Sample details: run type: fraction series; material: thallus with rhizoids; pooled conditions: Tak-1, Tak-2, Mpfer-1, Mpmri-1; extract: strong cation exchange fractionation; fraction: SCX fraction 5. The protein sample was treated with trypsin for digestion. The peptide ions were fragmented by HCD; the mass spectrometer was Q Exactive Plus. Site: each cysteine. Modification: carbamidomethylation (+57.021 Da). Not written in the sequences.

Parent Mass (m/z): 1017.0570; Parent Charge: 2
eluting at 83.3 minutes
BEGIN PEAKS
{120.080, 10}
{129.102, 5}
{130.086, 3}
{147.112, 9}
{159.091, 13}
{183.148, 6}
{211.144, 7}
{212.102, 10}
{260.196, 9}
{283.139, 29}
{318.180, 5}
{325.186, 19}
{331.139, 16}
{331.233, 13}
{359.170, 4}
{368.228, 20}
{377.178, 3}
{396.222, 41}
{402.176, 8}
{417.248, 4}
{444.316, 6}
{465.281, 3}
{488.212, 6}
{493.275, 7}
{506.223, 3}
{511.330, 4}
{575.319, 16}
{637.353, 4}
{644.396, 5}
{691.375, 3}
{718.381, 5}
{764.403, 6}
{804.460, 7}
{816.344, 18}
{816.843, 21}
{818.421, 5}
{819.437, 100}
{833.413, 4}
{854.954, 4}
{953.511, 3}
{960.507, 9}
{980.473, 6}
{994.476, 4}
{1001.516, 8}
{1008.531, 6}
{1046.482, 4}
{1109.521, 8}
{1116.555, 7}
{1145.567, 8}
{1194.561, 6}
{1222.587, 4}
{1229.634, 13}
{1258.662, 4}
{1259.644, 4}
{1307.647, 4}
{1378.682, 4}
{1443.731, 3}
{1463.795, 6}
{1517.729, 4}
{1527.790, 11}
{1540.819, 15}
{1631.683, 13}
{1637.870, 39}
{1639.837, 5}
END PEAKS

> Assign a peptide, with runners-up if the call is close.
LPNAPPTILDNQDAEIALK
Probability correct: 90%
Other possibilities: nothing close

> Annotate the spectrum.
y_1-H2O+ = 129.102, y_1-NH3+ = 130.086, y_1+ = 147.112, a_2+ = 183.148, b_2+ = 211.144, internal PN = 212.102, y_2+ = 260.196, internal PNA = 283.139, b_3+ = 325.186, y_3+ = 331.233, a_4+ = 368.228, b_4+ = 396.222, y_4+ = 444.316, a_5+ = 465.281, b_5+ = 493.275, internal PPTILD = 637.353, y_6+ = 644.396, b_7+ = 691.375, b_8+ = 804.460, y_15++ = 819.437, y_16++ = 854.954, y_18++ = 960.507, y_9+ = 1001.516, precursor-NH3++ = 1008.531, y_10+ = 1116.555, y_11+ = 1229.634, y_14+ = 1540.819, y_15+ = 1637.870

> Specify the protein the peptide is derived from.
Nuclear pore complex protein Nup205 (AXG93_977s1120, A0A176WBF7), residues 63 to 81.

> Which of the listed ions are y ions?
y1, y2, y3, y4, y6, y9, y10, y11, y14, y15, y16 and y18.

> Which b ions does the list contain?
b2, b3, b4, b5, b7 and b8.

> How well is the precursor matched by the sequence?
The deviation from the calculated m/z of 1017.0493 is +7.6 ppm.